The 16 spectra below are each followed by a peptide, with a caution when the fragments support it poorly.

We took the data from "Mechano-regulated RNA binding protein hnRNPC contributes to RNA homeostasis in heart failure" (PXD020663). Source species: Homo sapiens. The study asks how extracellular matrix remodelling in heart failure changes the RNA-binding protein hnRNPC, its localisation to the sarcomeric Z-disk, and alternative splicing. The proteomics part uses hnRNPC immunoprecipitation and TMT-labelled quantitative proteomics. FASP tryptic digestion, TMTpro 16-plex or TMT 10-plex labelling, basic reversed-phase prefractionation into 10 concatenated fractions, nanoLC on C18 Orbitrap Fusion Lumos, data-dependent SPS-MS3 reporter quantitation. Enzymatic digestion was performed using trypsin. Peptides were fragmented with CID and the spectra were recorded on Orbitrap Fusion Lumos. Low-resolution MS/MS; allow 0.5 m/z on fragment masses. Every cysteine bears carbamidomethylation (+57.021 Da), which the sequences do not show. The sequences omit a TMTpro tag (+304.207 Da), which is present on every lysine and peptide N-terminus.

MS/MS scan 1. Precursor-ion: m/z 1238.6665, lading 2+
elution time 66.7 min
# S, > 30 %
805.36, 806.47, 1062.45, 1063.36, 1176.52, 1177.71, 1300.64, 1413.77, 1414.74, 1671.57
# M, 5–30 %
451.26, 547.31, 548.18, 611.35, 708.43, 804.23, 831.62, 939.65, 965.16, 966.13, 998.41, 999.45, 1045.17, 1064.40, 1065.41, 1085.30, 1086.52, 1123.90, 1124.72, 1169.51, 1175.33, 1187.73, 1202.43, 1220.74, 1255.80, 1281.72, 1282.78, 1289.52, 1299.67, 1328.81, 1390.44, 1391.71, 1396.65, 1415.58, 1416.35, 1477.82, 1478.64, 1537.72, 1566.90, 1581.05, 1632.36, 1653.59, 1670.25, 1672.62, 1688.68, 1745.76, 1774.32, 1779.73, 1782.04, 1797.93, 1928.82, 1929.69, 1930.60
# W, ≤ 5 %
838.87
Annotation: 451.26 (y1+ +K) | 611.35 (y2+ +C) | 708.43 (y3+ +P) | 805.36 (y4+ +P) | 1062.45 (y6+ +PC) | 1176.52 (y7+ +N) | 1289.52 (y8+ +I) | 1477.82 (y10+ +ST) | 1928.82 (y15+) | 965.16 (y15++) | 547.31 (b2+ +LE) | 998.41 (b7+) | 1299.67 (b10+ +STI) | 1413.77 (b11+ +N) | 1281.72 (b10-H2O+) | 1396.65 (b11-NH3+) | 548.18 (b2+ iso1) | 806.47 (y4+ iso1) | 1063.36 (y6+ iso1) | 1478.64 (y10+ iso1)
Rank 1: LEPSGPISTINPCPPCK as its M+1 isotope (0.95)

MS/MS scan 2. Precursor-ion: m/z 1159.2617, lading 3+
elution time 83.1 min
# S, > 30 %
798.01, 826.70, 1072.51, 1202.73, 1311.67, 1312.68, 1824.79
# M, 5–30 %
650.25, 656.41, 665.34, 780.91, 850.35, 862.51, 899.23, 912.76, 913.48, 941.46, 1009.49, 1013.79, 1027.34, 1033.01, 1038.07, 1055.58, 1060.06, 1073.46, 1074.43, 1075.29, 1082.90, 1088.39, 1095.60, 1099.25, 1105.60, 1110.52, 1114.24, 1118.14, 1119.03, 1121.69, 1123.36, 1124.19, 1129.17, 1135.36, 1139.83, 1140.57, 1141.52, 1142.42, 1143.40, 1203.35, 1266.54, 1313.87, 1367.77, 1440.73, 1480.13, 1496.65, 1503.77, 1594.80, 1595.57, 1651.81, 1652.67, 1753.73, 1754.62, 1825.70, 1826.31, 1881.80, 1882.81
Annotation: 665.34 (y3+ +ITK) | 1072.51 (y6+ +PYF) | 1311.67 (y9+ +PAA) | 656.41 (y9++) | 1440.73 (y10+ +E) | 1594.80 (y12+ +PG) | 798.01 (y12++) | 1651.81 (y13+ +G) | 826.70 (y13++) | 1105.60 (y18++) | 850.35 (b5+) | 1266.54 (b9+) | 1367.77 (b10+ +T) | 1496.65 (b11+ +E) | 1753.73 (b13+ +EQ) | 1824.79 (b14+ +A) | 912.76 (b14++) | 1881.80 (b15+ +G) | 941.46 (b15++) | 1082.90 (b18++ +PGE) | 1202.73 (b21++ +PAA) | 1009.49 (b17-H2O++) | 1073.46 (y6+ iso1) | 1312.68 (y9+ iso1) | 1652.67 (y13+ iso1) | 1754.62 (b13+ iso1) | 1825.70 (b14+ iso1)
Rank 1: DVVMTDTSLTEEQAGPGEPAAPYFITK (0.90)

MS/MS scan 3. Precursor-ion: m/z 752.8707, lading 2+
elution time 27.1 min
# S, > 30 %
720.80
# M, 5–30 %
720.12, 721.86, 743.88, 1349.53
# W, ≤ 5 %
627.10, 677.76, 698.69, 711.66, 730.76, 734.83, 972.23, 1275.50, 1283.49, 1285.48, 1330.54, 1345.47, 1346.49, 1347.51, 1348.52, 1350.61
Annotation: none made
Rank 1: TSEM(+15.99)EASSSVR as its M+1 isotope (0.60)

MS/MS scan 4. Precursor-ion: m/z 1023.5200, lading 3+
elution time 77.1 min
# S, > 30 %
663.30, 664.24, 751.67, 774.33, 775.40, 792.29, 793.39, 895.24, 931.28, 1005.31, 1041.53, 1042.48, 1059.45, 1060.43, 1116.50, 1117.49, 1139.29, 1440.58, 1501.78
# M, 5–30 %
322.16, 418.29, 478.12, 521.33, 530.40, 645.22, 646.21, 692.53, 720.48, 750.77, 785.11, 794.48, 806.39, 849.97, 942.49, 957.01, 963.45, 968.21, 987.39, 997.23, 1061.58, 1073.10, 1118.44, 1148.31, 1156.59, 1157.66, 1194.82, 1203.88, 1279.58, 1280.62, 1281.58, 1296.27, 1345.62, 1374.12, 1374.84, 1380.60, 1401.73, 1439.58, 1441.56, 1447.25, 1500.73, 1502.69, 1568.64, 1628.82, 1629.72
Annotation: 322.16 (y2+ +FR) | 478.12 (y4+ +GV) | 663.30 (y6+ +GQ) | 792.29 (y7+ +E) | 1059.45 (y10+ +PGI) | 530.40 (y10++) | 1116.50 (y11+ +G) | 1279.58 (y12+ +Y) | 1439.58 (y13+ +C) | 720.48 (y13++) | 1568.64 (y14+ +Q(+0.98)) | 785.11 (y14++) | 957.01 (y18++) | 1148.31 (y22++) | 418.29 (b1+ +L) | 774.33 (b4+ +QVE) | 942.49 (b6+ +PA) | 1041.53 (b7+ +V) | 1156.59 (b8+ +D) | 1401.73 (b11+ +TSG) | 1500.73 (b12+ +V) | 750.77 (b12++) | 1629.72 (b13+ +Q(+0.98)) | 895.24 (b14++ +C) | 1005.31 (b16++ +YG) | 1139.29 (b19++ +PGI) | 1296.27 (b22++ +EGQ) | 1374.12 (b24++ +GV) | 806.39 (b13-H2O++) | 521.33 (b7++ or y10-H2O++) | 645.22 (y6-H2O+ or b3+) | 775.40 (b4+ iso1) | 793.39 (y7+ iso1) | 1042.48 (b7+ iso1) | 1117.49 (y11+ iso1) | 1157.66 (b8+ iso1) | 1280.62 (y12+ iso1)
Rank 1: LQVEPAVDTSGVQ(+0.98)CYGPGIEGQGVFR (0.40); LQVEPAVDTSGVQCYGPGIEGQGVFR as its M+1 isotope (0.40)

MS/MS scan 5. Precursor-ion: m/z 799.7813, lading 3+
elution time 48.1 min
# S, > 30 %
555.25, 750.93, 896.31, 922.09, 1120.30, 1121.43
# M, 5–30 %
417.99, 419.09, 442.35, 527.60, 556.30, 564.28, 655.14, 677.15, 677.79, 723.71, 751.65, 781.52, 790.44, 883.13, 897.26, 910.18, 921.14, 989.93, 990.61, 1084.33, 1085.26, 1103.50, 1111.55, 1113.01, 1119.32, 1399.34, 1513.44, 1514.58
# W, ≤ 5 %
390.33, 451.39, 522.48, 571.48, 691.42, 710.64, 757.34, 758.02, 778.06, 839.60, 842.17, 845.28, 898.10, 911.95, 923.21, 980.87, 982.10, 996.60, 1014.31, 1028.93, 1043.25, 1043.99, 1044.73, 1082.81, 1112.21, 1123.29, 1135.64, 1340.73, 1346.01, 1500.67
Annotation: 451.39 (y1+ +K) | 442.35 (y2++ +K) | 564.28 (y4++ +ED) | 677.79 (y6++ +PE) | 1500.67 (y7+ +F) | 750.93 (y7++) | 921.14 (y10++ +PED) | 989.93 (y11++ +H) | 555.25 (b2+ +LH) | 781.52 (b4+ +PE) | 896.31 (b5+ +D) | 1513.44 (b10+) | 757.34 (b10++) | 556.30 (b2+ iso1) | 897.26 (b5+ iso1)
Rank 1: LHPEDFPEEDKK as its M+1 isotope (0.99)

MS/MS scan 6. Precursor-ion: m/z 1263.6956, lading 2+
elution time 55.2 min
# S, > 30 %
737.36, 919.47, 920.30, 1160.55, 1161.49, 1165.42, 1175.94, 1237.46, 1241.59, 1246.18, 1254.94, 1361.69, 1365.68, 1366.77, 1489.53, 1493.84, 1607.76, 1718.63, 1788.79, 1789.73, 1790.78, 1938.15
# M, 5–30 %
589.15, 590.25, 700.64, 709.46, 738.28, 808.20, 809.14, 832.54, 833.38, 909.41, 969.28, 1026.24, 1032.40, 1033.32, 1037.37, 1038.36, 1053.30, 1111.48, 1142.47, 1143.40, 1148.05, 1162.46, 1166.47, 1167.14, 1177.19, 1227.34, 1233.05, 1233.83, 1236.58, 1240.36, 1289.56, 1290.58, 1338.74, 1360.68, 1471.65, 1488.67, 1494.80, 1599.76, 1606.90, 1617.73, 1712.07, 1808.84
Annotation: 589.15 (y5+) | 832.54 (y7+ +NE) | 919.47 (y8+ +S) | 1032.40 (y9+ +L) | 1160.55 (y10+ +Q) | 1289.56 (y11+ +E) | 1360.68 (y12+ +A) | 1488.67 (y13+ +Q) | 809.14 (y14++ +Q) | 1788.79 (y16+ +AT) | 737.36 (b1+ +K) | 909.41 (b3+ +AT) | 1037.37 (b4+ +Q) | 1165.42 (b5+ +Q) | 1236.58 (b6+ +A) | 1365.68 (b7+ +E) | 1493.84 (b8+ +Q) | 1606.90 (b9+ +L) | 1142.47 (y10-H2O+) | 1471.65 (y13-NH3+) | 1599.76 (y14-NH3+) | 709.46 (a1+) | 1254.94 (precursor-NH3++) | 738.28 (b1+ iso1) | 1038.36 (b4+ iso1) | 1166.47 (b5+ iso1) | 1366.77 (b7+ iso1) | 1494.80 (b8+ iso1)
Rank 1: KATQQAEQLSNELATER as its M+1 isotope (0.98)

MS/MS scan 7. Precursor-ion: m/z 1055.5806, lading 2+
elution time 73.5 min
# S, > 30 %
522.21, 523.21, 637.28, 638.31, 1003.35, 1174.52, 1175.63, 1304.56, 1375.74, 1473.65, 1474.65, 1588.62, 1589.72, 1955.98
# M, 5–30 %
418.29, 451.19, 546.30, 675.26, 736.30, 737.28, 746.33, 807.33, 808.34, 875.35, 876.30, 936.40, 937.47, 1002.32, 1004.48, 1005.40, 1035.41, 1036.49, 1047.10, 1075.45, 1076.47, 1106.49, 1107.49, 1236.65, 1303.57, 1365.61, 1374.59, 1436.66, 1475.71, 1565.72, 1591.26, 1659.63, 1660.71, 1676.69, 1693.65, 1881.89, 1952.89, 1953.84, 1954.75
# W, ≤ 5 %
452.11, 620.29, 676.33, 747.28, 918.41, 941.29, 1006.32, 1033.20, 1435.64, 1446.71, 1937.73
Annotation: 451.19 (y1+ +K) | 522.21 (y2+ +A) | 637.28 (y3+ +N(+0.98)) | 736.30 (y4+ +V) | 807.33 (y5+ +A) | 936.40 (y6+ +E) | 1035.41 (y7+ +V) | 1106.49 (y8+ +A) | 1435.64 (y11+ +AEE) | 418.29 (b1+ +L) | 546.30 (b2+ +Q) | 675.26 (b3+ +E) | 746.33 (b4+ +A) | 875.35 (b5+ +E) | 1075.45 (b7+ +EA) | 1174.52 (b8+ +V) | 1303.57 (b9+ +E) | 1374.59 (b10+ +A) | 1473.65 (b11+ +V) | 1588.62 (b12+ +N(+0.98)) | 1659.63 (b13+ +A) | 620.29 (y3-NH3+) | 918.41 (y6-H2O+) | 452.11 (y1+ iso1) | 523.21 (y2+ iso1) | 638.31 (y3+ iso1) | 676.33 (b3+ iso1) | 876.30 (b5+ iso1)
Rank 1: LQEAEEAVEAVN(+0.98)AK (0.99)

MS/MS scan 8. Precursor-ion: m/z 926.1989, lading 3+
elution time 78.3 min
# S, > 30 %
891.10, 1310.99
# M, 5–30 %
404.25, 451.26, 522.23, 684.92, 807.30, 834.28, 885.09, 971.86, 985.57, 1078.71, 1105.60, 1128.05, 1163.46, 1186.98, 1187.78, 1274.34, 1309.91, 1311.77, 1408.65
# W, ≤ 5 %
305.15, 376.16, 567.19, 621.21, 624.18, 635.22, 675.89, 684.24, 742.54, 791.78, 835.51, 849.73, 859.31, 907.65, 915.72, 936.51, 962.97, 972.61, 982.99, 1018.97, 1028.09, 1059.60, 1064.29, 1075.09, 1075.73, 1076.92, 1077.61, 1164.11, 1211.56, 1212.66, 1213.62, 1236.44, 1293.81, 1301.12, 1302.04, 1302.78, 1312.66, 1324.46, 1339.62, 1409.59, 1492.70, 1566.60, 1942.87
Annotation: 451.26 (y1+ +K) | 522.23 (y2+ +A) | 621.21 (y3+ +V) | 807.30 (y4+ +W) | 684.92 (y6++ +KE) | 742.54 (y7++ +D) | 859.31 (y9++ +SF) | 971.86 (y11++ +PQ) | 1076.92 (y13++ +PL) | 1105.60 (y14++ +G) | 1186.98 (y15++ +Y) | 567.19 (b2+ +VY) | 624.18 (b3+ +G) | 834.28 (b5+ +PL) | 1293.81 (b9+) | 1408.65 (b10+ +D) | 985.57 (b12++ +KE) | 1078.71 (b13++ +W) | 1128.05 (b14++ +V) | 1163.46 (b15++ +A) | 376.16 (a1+) | 1409.59 (b10+ iso1)
Rank 1: VYGPLPQSFDKEWVAK (0.99)

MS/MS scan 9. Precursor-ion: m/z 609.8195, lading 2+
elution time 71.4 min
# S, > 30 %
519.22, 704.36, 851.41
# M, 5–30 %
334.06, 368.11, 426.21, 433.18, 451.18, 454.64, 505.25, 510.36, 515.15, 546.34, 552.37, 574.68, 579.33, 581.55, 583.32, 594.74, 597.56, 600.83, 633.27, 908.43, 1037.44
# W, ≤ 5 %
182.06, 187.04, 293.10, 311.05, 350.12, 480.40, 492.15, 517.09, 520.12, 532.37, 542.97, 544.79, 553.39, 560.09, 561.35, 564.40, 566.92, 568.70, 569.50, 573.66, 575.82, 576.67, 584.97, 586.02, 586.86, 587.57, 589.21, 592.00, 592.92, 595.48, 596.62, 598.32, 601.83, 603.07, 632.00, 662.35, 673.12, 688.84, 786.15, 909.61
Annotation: 182.06 (y1+ +Y) | 311.05 (y2+ +E) | 368.11 (y3+ +G) | 515.15 (y4+ +F) | 673.12 (y6+ +SA) | 433.18 (b1+ +Q) | 546.34 (b2+ +L) | 633.27 (b3+ +S) | 704.36 (b4+ +A) | 851.41 (b5+ +F) | 908.43 (b6+ +G) | 1037.44 (b7+ +E) | 293.10 (y2-H2O+) | 350.12 (y3-H2O+) | 600.83 (precursor-H2O++) | 909.61 (b6+ iso1)
Rank 1: QLSAFGEY (0.99)

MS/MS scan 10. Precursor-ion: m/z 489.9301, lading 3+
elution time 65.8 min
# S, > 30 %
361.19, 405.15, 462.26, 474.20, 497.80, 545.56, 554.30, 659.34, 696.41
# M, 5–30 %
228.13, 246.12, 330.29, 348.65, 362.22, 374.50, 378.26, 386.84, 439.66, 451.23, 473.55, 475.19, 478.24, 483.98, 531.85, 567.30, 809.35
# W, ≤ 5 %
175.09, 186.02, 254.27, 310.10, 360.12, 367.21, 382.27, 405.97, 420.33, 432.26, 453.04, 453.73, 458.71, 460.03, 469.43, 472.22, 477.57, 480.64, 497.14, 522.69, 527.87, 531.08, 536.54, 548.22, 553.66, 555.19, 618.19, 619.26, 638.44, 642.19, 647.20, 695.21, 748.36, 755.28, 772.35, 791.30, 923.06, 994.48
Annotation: 175.09 (y1+ +R) | 246.12 (y2+ +A) | 361.19 (y3+ +N(+0.98)) | 474.20 (y4+ +L) | 659.34 (y6+ +NA) | 330.29 (y6++) | 772.35 (y7+ +L) | 386.84 (y7++) | 451.23 (y8++ +E) | 420.33 (b1+ +D) | 567.30 (b2+ +F) | 696.41 (b3+ +E) | 348.65 (b3++) | 809.35 (b4+ +L) | 462.26 (b5++ +N) | 994.48 (b6+ +A) | 497.80 (b6++) | 554.30 (b7++ +L) | 228.13 (y2-H2O+) | 545.56 (b7-H2O++) | 483.98 (precursor-H2O+++) | 362.22 (y3+ iso1) | 475.19 (y4+ iso1)
Rank 1: DFELNALN(+0.98)AR (0.99)

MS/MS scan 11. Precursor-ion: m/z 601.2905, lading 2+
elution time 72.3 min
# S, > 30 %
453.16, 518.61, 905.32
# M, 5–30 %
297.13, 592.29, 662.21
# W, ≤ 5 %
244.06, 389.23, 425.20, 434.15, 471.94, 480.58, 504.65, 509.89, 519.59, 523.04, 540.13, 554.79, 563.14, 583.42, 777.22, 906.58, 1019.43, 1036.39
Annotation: 297.13 (y2+ +MF) | 425.20 (y3+ +Q) | 540.13 (y4+ +D) | 434.15 (b1+ +E) | 563.14 (b2+ +E) | 662.21 (b3+ +V) | 777.22 (b4+ +D) | 905.32 (b5+ +Q) | 1036.39 (b6+ +M) | 592.29 (precursor-H2O++)
Rank 1: EEVDQMF (0.99)

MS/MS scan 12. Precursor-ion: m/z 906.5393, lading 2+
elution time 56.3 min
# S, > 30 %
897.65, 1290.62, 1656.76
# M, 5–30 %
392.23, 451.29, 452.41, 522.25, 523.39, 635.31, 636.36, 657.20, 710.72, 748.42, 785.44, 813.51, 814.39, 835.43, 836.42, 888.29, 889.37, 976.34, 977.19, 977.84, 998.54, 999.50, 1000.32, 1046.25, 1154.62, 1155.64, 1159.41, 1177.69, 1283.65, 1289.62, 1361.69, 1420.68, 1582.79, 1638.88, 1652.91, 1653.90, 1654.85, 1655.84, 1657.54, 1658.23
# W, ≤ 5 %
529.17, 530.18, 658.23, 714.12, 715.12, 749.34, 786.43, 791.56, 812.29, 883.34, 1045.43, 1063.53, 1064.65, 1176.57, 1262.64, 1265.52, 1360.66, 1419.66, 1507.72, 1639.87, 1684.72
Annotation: 451.29 (y1+ +K) | 522.25 (y2+ +A) | 635.31 (y3+ +L) | 748.42 (y4+ +L) | 835.43 (y5+ +S) | 998.54 (y6+ +Y) | 1154.62 (y8+ +GV) | 1419.66 (y10+ +HQ) | 392.23 (b1+ +S) | 529.17 (b2+ +H) | 657.20 (b3+ +Q) | 813.51 (b5+ +GV) | 976.34 (b6+ +Y) | 1063.53 (b7+ +S) | 1176.57 (b8+ +L) | 1289.62 (b9+ +L) | 1360.66 (b10+ +A) | 1045.43 (b7-H2O+) | 785.44 (a5+) | 452.41 (y1+ iso1) | 523.39 (y2+ iso1) | 636.36 (y3+ iso1) | 658.23 (b3+ iso1) | 749.34 (y4+ iso1) | 814.39 (b5+ iso1) | 836.42 (y5+ iso1) | 1064.65 (b7+ iso1)
Rank 1: SHQGVYSLLAK as its M+1 isotope (0.99)

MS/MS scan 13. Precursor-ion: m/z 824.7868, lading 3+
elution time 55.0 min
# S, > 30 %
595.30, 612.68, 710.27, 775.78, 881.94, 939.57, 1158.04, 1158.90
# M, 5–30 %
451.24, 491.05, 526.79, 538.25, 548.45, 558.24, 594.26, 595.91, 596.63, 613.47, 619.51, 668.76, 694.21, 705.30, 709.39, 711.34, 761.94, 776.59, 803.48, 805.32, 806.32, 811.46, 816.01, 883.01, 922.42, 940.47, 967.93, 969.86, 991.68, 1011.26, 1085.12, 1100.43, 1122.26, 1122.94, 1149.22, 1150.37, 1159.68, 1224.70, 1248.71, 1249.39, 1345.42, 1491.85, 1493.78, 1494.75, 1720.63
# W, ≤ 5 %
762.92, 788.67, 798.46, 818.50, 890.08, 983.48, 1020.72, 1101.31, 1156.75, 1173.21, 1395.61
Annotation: 451.24 (y1+ +K) | 538.25 (y2+ +S) | 595.30 (y3+ +G) | 710.27 (y4+ +N(+0.98)) | 922.42 (y6+ +VL) | 1248.71 (y8+ +YY) | 991.68 (y12++) | 491.05 (b2+ +AD) | 526.79 (b4++ +KE) | 1224.70 (b6+ +GD) | 612.68 (b6++) | 694.21 (b7++ +Y) | 881.94 (b10++ +YVL) | 939.57 (b11++ +N(+0.98)) | 967.93 (b12++ +G) | 805.32 (y5-H2O+) | 775.78 (b8++ or y11++) | 711.34 (y4+ iso1)
Rank 1: ADKEGDYYVLN(+0.98)GSK (0.99)

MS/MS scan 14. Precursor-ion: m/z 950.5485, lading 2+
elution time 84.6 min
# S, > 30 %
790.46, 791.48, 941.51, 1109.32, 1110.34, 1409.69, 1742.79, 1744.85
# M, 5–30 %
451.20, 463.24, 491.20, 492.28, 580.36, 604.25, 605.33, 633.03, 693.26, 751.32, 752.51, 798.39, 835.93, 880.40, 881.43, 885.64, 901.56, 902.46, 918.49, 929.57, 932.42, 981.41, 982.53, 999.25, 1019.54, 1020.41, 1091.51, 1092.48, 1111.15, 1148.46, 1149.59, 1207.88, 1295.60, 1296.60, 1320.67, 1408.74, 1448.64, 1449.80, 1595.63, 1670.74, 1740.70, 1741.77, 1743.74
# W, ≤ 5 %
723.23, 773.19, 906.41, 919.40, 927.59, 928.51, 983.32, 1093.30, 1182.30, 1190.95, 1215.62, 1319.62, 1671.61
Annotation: 451.20 (y1+ +K) | 580.36 (y2+ +E) | 693.26 (y3+ +L) | 790.46 (y4+ +P) | 918.49 (y5+ +Q) | 1019.54 (y6+ +T) | 1148.46 (y7+ +E) | 1295.60 (y8+ +F) | 1408.74 (y9+ +L) | 491.20 (b1+ +W) | 604.25 (b2+ +L) | 751.32 (b3+ +F) | 880.40 (b4+ +E) | 981.41 (b5+ +T) | 1109.32 (b6+ +Q) | 1319.62 (b8+ +PL) | 1448.64 (b9+ +E) | 1091.51 (b6-H2O+) | 1092.48 (b6-NH3+) | 463.24 (a1+) | 723.23 (a3+) | 791.48 (y4+ iso1) | 919.40 (y5+ iso1) | 982.53 (b5+ iso1) | 1093.30 (b6-NH3+ iso1)
Rank 1: WLFETQPLEK as its M+1 isotope (0.99)

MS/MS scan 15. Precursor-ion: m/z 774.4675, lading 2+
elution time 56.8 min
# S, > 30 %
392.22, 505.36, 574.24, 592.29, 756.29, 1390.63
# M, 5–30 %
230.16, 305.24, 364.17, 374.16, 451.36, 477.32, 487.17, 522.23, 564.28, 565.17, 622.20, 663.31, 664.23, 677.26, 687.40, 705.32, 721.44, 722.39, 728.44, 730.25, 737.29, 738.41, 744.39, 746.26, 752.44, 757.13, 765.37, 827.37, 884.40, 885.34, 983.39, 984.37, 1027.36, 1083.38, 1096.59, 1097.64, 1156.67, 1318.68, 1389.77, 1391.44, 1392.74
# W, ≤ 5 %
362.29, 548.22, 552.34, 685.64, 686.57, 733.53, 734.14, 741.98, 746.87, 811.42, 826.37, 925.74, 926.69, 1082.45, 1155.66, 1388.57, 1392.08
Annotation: 451.36 (y1+ +K) | 564.28 (y2+ +I) | 663.31 (y3+ +V) | 826.37 (y4+ +Y) | 925.74 (y5+ +V) | 1155.66 (y7+ +ET) | 392.22 (b1+ +S) | 622.20 (b3+ +ET) | 721.44 (b4+ +V) | 884.40 (b5+ +Y) | 983.39 (b6+ +V) | 1096.59 (b7+ +I) | 364.17 (a1+) | 565.17 (y2+ iso1)
Rank 1: SETVYVIK as its M+1 isotope (0.90)

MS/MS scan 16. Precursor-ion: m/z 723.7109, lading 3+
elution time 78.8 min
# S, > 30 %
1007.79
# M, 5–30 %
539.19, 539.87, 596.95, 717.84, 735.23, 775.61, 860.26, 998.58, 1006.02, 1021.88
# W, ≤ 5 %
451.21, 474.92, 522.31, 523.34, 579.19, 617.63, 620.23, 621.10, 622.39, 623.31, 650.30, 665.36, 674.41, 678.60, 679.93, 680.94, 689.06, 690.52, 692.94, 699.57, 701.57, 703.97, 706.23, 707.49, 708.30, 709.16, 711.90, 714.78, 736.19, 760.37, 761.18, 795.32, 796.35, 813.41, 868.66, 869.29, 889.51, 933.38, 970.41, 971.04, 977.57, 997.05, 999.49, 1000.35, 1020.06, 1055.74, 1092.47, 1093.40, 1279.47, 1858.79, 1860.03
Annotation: none made
Rank 1: not identified